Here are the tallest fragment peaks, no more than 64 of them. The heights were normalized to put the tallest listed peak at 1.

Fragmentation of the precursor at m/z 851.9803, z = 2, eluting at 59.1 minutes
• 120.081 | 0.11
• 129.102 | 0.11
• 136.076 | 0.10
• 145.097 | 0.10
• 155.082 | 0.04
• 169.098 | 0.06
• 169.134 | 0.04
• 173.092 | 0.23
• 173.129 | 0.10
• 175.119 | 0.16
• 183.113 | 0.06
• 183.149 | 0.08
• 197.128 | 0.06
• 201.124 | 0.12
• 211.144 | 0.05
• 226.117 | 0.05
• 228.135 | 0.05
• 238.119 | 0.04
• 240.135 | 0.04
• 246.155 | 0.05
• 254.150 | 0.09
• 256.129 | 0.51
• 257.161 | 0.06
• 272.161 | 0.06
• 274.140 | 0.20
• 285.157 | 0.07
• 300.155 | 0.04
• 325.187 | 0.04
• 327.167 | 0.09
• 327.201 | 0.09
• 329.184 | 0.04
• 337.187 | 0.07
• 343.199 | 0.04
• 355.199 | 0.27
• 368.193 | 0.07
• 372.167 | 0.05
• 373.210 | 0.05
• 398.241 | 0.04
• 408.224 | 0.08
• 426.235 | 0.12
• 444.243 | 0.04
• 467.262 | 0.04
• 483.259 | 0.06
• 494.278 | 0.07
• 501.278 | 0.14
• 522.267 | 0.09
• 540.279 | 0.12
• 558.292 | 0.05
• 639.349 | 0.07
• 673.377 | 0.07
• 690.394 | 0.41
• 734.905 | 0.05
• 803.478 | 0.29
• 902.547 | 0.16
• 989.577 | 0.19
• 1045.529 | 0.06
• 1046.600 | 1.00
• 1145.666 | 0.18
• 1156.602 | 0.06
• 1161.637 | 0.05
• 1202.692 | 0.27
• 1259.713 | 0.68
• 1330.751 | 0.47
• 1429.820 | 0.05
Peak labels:
mz,ion
175.119,y1
246.155,y2
494.278,y4
690.394,y6
803.478,y7
902.547,y8
989.577,y9
1046.600,y10
1145.666,y11
1202.692,y12
1259.713,y13
1330.751,y14
1429.820,y15
173.092,b2
274.140,b3
373.210,b4
444.243,b5
558.292,b7
155.082,b2-H2O
256.129,b3-H2O
355.199,b4-H2O
426.235,b5-H2O
483.259,b6-H2O
540.279,b7-H2O
639.349,b8-H2O
145.097,a2
169.134,internal PV-CO
173.129,internal TV-CO
183.113,internal TV-H2O
183.149,internal LP-CO
197.128,internal PV
201.124,internal TV
211.144,internal LP
228.135,internal VAG
254.150,internal ATV-H2O
272.161,internal ATV
285.157,internal VAGG
329.184,internal TVAG
343.199,internal ATVA
120.081,F immonium
Plausible peptides:
  TATVAGGVGSVLPVFTAR - 99%
PTMs: none | Calculated mass: 1701.9414 Da | Mass error: +2.7 ppm | Matched intensity: 81% | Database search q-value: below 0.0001 | Protein match: (S)-3-amino-2-methylpropionate transaminase (gabT, A0ABY6ICI4) | Taxon: Streptomyces peucetius | Residues whose order the peaks leave open: T1-A2, P13-V14, F15-T16

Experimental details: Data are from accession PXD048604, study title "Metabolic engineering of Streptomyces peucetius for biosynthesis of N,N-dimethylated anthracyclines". Sample source (organism): Streptomyces peucetius subsp. caesius. The digesting enzyme was trypsin. The mass spectrometer used was Q Exactive HF, with HCD as the fragmentation method.